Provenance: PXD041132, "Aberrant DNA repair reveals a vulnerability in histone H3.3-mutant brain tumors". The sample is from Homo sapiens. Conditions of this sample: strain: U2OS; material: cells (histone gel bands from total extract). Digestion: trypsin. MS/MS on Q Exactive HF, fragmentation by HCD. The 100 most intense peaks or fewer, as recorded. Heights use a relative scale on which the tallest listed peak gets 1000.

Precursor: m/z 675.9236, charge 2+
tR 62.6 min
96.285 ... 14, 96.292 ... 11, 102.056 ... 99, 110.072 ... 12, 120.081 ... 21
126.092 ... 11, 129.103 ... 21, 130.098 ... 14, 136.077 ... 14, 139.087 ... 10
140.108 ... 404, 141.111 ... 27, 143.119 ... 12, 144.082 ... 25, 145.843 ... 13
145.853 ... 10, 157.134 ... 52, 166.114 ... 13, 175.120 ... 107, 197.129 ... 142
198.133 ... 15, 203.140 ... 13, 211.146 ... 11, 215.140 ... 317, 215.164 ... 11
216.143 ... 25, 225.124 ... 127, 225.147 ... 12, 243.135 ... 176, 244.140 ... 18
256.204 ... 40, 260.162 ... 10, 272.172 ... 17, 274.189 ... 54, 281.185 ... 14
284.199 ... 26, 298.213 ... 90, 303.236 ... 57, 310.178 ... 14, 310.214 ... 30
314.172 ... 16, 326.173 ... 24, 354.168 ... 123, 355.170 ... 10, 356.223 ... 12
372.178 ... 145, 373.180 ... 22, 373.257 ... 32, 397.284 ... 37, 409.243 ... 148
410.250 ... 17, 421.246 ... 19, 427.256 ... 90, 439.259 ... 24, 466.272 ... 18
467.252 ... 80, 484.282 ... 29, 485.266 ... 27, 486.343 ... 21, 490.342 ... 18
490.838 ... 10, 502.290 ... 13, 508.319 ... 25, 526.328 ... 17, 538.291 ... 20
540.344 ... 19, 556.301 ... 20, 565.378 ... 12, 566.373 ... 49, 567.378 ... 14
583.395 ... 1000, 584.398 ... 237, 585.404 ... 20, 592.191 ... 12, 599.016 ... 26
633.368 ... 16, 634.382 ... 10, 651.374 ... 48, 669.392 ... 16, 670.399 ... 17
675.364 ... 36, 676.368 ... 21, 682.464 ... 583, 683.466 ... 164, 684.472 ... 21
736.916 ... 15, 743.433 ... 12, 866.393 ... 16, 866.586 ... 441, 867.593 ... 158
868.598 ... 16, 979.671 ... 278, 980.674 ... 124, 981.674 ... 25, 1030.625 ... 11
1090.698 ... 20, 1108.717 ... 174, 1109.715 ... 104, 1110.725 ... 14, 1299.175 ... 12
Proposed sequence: ELELK(+56.03)VPLVVR
Probability correct: 90%
Modifications: propionylation on K5
Monoisotopic mass: 1349.8282 Da
Explained intensity: 81%
Bonds covered: 9 of 10
Measured neutral mass: 1349.833 Da
Order not fixed by the main ion series: E1-L2
Peak assignments: 102.056 a1, 175.120 y1, 197.129 int VP, 198.133 int VP isotope, 211.146 int PL, 215.140 a2, 216.143 a2 isotope, 225.124 b2-H2O, 243.135 b2, 244.140 b2 isotope, 256.204 int K(+56.03)V-CO, 274.189 y2, 284.199 int K(+56.03)V, 298.213 int LK(+56.03), 310.214 int VPL, 354.168 b3-H2O, 355.170 b3-H2O isotope, 372.178 b3, 373.180 b3 isotope, 373.257 y3, 397.284 int LK(+56.03)V, 409.243 int ELK(+56.03)-H2O, 410.250 int ELK(+56.03)-H2O isotope, 427.256 int ELK(+56.03), 467.252 b4-H2O, 485.266 b4, 486.343 y4, 490.342 y8(2+), 526.328 int ELK(+56.03)V, 540.344 int LELK(+56.03), 566.373 y5-NH3, 567.378 y5-NH3 isotope, 583.395 y5, 584.398 y5 isotope, 585.404 y5 2nd isotope, 651.374 b5-H2O, 669.392 b5, 682.464 y6, 683.466 y6 isotope, 684.472 y6 2nd isotope, 866.586 y7, 867.593 y7 isotope, 868.598 y7 2nd isotope, 979.671 y8, 980.674 y8 isotope, 981.674 y8 2nd isotope, 1090.698 y9-H2O, 1108.717 y9, 1109.715 y9 isotope, 1110.725 y9 2nd isotope